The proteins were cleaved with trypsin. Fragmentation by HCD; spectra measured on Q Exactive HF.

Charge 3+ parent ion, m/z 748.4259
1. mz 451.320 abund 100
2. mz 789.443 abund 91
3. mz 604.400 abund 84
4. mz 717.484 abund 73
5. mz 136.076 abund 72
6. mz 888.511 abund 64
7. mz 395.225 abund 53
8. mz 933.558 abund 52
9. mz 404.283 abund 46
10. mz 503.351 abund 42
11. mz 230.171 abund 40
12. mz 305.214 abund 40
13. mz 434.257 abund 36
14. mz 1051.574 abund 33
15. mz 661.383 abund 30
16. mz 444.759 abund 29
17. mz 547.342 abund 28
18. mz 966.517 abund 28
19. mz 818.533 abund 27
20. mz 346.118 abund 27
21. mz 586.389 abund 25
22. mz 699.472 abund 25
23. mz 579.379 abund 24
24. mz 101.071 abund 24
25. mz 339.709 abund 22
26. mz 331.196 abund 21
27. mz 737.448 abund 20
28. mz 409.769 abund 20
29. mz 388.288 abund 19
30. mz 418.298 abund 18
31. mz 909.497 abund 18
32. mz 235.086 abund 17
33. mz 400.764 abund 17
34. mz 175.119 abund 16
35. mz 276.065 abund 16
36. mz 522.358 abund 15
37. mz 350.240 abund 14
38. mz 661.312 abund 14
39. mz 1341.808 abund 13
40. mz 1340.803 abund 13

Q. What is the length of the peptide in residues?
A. 15 residues long.

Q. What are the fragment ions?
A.
y1	451.320
y2	579.379
y4	737.448
y6	909.497
y7	966.517
b1	434.257
b2	547.342
b3	661.383
b4	789.443
b5	888.511
b6	1051.574
Imm-Q	101.071
Imm-Y	136.076
tag ion	305.214

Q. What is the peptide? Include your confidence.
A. [TMTpro]-EINQVYIIGGDGTQK[TMTpro]
Certainty: high, 99%
Other possibilities: none in contention
Apparently also in the isolation window: [TMTpro]-VVTITDC[Carbamidomethyl]GQLS (2+), giving b2 503.351, b3 604.400, b4 717.484, b5 818.533, b6 933.558